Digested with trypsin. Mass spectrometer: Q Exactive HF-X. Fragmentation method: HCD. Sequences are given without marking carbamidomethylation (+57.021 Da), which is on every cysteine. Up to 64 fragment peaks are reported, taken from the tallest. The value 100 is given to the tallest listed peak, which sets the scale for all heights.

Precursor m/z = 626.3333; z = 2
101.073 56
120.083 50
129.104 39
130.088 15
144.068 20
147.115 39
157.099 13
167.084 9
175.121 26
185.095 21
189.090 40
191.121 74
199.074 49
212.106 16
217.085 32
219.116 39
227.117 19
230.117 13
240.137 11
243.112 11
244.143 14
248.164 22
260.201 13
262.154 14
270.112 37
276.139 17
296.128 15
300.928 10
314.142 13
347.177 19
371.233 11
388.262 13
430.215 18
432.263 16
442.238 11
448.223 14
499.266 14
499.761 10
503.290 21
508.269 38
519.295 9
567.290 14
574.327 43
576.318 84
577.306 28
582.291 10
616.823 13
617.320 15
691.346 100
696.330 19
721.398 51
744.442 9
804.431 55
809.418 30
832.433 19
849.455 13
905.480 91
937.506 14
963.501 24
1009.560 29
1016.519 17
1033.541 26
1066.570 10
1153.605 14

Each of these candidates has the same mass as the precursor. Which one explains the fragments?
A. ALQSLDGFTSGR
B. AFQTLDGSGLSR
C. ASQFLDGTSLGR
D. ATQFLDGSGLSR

Answer: B, AFQTLDGSGLSR.

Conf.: 90%
What each peak is: 175.121 [y1], 262.154 [y2], 432.263 [y4], 519.295 [y5], 576.318 [y6], 691.346 [y7], 804.431 [y8], 905.480 [y9], 1033.541 [y10], 219.116 [b2], 347.177 [b3], 448.223 [b4], 244.143 [y2-H2O], 1016.519 [y10-NH3], 508.269 [y10-H2O^2], 582.291 [y11-NH3^2], 430.215 [b4-H2O], 191.121 [a2], 617.320 [precursor-H2O^2], 212.106 [int QT-H2O], 230.117 [int QT], 276.139 [int FQ], 101.073 [immonium Q], 120.083 [immonium F]
Probable co-eluting peptide: DTANQFADQLK [z=2] - 147.115 [y1], 217.085 [b2], 260.201 [y2], 388.262 [y3], 503.290 [y4], 574.327 [y5], 721.398 [y6], 849.455 [y7], 963.501 [y8]